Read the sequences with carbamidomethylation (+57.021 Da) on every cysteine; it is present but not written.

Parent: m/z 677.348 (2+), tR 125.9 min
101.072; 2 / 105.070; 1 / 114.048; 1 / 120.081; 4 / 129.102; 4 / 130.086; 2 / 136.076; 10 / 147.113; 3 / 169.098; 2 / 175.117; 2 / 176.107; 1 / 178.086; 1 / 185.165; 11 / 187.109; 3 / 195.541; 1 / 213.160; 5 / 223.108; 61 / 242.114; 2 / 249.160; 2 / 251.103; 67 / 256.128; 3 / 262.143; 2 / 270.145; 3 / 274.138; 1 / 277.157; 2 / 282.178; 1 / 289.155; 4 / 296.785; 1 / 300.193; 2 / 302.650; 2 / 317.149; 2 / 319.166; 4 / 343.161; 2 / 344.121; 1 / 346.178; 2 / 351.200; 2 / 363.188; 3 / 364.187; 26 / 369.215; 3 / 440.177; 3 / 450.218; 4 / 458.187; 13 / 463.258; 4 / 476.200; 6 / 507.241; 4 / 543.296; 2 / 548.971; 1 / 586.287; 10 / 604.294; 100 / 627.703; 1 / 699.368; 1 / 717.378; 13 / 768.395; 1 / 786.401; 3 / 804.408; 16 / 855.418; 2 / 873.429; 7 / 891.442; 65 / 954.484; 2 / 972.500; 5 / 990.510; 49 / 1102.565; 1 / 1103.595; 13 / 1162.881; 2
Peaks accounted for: 147.113 y1 +K, 262.143 y2 +D, 363.188 y3 +T, 450.218 y4 +S, 507.241 y5 +G, 604.294 y6 +P, 302.650 y6++, 717.378 y7 +L, 804.408 y8 +S, 891.442 y9 +S, 990.510 y10 +V, 1103.595 y11 +I, 251.103 b2 +SY, 364.187 b3 +I, 463.258 b4 +V, 129.102 y1-H2O, 130.086 y1-NH3, 586.287 y6-H2O, 699.368 y7-H2O, 786.401 y8-H2O, 873.429 y9-H2O, 972.500 y10-H2O, 543.296 y11-H2O++, 346.178 b3-H2O, 223.108 a2, 169.098 internal VS-H2O, 185.165 internal IV-CO, 187.109 internal VS, 213.160 internal IV, 242.114 internal PGS, 249.160 internal YI-CO, 256.128 internal VSS-H2O, 274.138 internal VSS, 277.157 internal YI, 300.193 internal IVS, 343.161 internal PGST, 458.187 internal PGSTD, 136.076 imm(Y)
Proposed sequence: SYIVSSLPGSTDK
Est. probability: 99%
Also possible: -
Modified residues: none
Molecular formula: C59H96N14O22
Monoisotopic mass: 1352.6824 Da
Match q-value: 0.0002
Stretches of unproven order: S1-Y2

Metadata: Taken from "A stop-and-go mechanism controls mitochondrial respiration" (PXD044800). The origin of the sample is Saccharomyces cerevisiae. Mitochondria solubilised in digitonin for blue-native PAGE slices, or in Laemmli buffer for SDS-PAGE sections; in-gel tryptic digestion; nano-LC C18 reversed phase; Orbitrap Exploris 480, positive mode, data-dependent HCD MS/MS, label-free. Experimental condition: material: mitochondria. Proteolytic enzyme: trypsin. Instrument = Orbitrap Exploris 480.